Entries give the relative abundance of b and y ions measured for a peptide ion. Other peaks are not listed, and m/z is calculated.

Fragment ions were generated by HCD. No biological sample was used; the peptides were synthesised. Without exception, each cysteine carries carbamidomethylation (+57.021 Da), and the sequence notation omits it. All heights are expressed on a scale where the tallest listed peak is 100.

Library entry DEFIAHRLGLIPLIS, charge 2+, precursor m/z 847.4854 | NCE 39
106.050 2 y_1
110.071 9 immonium H
219.134 27 y_2
245.077 100 b_2
332.218 2 y_3
392.145 58 b_3
429.271 21 y_4
435.217 12 b_7(2+)
491.759 7 b_8(2+)
505.229 9 b_4
520.270 83 b_9(2+)
576.266 3 b_5
576.812 73 b_10(2+)
633.354 31 b_11(2+)
681.880 10 b_12(2+)
713.325 5 b_6
738.422 2 b_13(2+)
869.426 10 b_7
981.646 6 y_9
1039.532 17 b_9
1118.704 11 y_10
1152.616 44 b_10
1189.742 18 y_11
1265.700 28 b_11
1302.826 3 y_12

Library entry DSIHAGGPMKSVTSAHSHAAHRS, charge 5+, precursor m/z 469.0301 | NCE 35
106.050 43 y_1
200.109 14 y_3(2+)
203.066 17 b_2
235.627 9 y_4(2+)
262.151 12 y_2
271.146 20 y_5(2+)
301.483 17 y_8(3+)
325.162 7 y_9(3+)
332.164 6 b_10(3+)
339.675 25 y_6(2+)
354.173 10 y_10(3+)
368.175 4 b_8(2+)
383.191 35 y_7(2+)
387.855 7 y_11(3+)
394.197 5 b_12(3+)
399.210 42 y_3
420.878 3 y_12(3+)
449.889 5 y_13(3+)
451.721 53 y_8(2+)
453.209 19 b_4
470.247 48 y_4
487.239 53 y_9(2+)
492.587 16 y_14(3+)
524.246 17 b_5
526.256 4 b_16(3+)
530.755 52 y_10(2+)
536.267 8 y_15(3+)
541.284 58 y_5
568.618 5 y_16(3+)
581.279 100 y_11(2+)
587.625 10 y_17(3+)
606.632 13 y_18(3+)
624.632 8 b_19(3+)
630.311 36 y_19(3+)
630.813 28 y_12(2+)
638.289 30 b_7
641.316 7 b_13(2+)
674.329 62 y_13(2+)
678.343 27 y_6
738.377 13 y_14(2+)
765.375 26 y_7
866.383 8 b_9
902.434 5 y_8
1060.503 3 y_10

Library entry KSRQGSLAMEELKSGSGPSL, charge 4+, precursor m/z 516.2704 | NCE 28
132.102 100 y_1
219.134 19 y_2
316.187 16 y_3
322.677 2 b_6(2+)
372.235 1 b_3
373.208 3 y_4
379.219 13 b_7(2+)
414.738 43 b_8(2+)
480.258 40 b_9(2+)
515.940 7 b_14(3+)
534.947 12 b_15(3+)
544.779 43 b_10(2+)
552.283 4 y_11(2+)
557.315 1 b_5
563.958 5 b_16(3+)
582.965 51 b_17(3+)
604.294 4 y_7
609.301 68 b_11(2+)
615.316 13 b_18(3+)
616.316 2 y_18(3+)
644.327 43 b_19(3+)
645.326 7 y_19(3+)
665.843 42 b_12(2+)
729.890 6 b_13(2+)
732.389 5 y_8
757.432 4 b_7
773.406 3 b_14(2+)
801.917 5 b_15(2+)
828.469 8 b_8
845.433 4 b_16(2+)
845.919 2 y_17(2+)
873.944 24 b_17(2+)
959.509 3 b_9

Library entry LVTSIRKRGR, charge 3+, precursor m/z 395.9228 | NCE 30
175.119 4 y_1
213.160 8 b_2
232.140 2 y_2
393.264 1 y_6(2+)
436.780 7 y_7(2+)
487.304 100 y_8(2+)
506.325 1 b_9(2+)
516.336 4 y_4
536.839 48 y_9(2+)

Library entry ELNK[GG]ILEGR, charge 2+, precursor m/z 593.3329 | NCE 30
175.119 5 y_1
232.140 52 y_2
243.134 8 b_2
300.161 6 b_4(2+)
361.183 56 y_3
415.248 13 y_6(2+)
472.270 25 y_7(2+)
474.267 100 y_4
528.812 6 y_8(2+)
587.351 85 y_5
599.315 6 b_4
712.399 9 b_5
825.483 2 b_6
829.489 30 y_6
943.532 41 y_7
954.525 5 b_7

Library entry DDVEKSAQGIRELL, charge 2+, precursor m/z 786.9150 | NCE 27
231.061 15 b_2
330.130 35 b_3
459.172 25 b_4
530.330 20 y_4
557.833 40 y_10(2+)
600.304 10 b_11(2+)
622.354 25 y_11(2+)
643.414 5 y_5
664.826 20 b_12(2+)
671.888 45 y_12(2+)
674.299 15 b_6
700.435 35 y_6
721.368 45 b_13(2+)
729.402 30 y_13(2+)
828.494 25 y_7
873.395 5 b_8
899.531 35 y_8
986.563 100 y_9
1114.658 30 y_10
1243.700 15 y_11

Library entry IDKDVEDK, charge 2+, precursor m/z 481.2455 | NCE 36
147.113 68 y_1
229.118 28 b_2
262.140 90 y_2
367.190 15 y_6(2+)
391.182 29 y_3
424.703 37 y_7(2+)
472.240 29 b_4
490.251 49 y_4
605.278 95 y_5
733.373 58 y_6
848.400 100 y_7

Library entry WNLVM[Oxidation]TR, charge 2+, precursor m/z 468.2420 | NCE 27
175.119 5 y_1
261.639 3 y_4(2+)
276.167 9 y_2
301.130 47 b_2
318.181 5 y_5(2+)
414.214 10 b_3
423.202 42 y_3
522.270 80 y_4
635.354 100 y_5
749.397 89 y_6

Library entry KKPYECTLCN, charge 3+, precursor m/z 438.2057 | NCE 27
129.102 19 b_2(2+)
133.061 100 y_1
257.197 6 b_2
293.091 22 y_2
403.697 4 b_6(2+)
454.221 43 b_7(2+)
510.763 50 b_8(2+)
517.313 2 b_4
590.778 24 b_9(2+)
646.356 4 b_5
806.387 5 b_6
907.434 7 b_7
1020.518 9 b_8